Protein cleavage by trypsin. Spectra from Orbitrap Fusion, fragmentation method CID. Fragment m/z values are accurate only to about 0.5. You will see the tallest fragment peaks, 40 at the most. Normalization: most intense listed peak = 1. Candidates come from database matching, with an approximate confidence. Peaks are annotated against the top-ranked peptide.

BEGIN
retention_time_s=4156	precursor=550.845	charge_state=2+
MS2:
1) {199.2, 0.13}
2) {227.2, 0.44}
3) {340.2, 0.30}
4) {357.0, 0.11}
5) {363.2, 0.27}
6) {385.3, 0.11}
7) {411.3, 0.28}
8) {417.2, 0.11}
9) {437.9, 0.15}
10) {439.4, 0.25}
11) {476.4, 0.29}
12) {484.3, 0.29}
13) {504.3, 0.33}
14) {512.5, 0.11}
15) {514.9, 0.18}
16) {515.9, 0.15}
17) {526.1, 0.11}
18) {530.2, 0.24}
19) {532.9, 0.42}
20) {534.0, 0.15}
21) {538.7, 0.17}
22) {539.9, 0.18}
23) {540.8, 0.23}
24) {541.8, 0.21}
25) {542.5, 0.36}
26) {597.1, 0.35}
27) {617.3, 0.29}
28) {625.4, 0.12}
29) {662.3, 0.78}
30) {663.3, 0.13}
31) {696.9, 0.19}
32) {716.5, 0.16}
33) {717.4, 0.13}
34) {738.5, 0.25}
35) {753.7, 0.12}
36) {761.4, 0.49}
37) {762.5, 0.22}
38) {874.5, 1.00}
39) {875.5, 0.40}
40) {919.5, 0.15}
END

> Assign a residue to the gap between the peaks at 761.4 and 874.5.
The step is 113.1; leucine or isoleucine (L/I) has residue mass 113.1 and matches it.

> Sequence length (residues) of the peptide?
Length: 10 residues.

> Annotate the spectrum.
y(3) = 363.2, y(4) = 476.4, y(6) = 662.3, y(7) = 761.4, y(8) = 874.5, y(8)++ = 437.9, b(2) = 227.2, b(3) = 340.2, b(4) = 439.4, b(6) = 625.4, b(7) = 738.5, a(2) = 199.2, a(4) = 411.3, y(6) iso1 = 663.3, y(7) iso1 = 762.5, y(8) iso1 = 875.5

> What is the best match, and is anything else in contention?
#1 LLLVDALTSR | almost certain, 99%

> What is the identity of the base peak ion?
m/z 874.5 corresponds to y(8), i.e. the last 8 residues (LVDALTSR), charge 1+.

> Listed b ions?
b2, b3, b4, b6 and b7.

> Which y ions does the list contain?
y3, y4, y6, y7 and y8.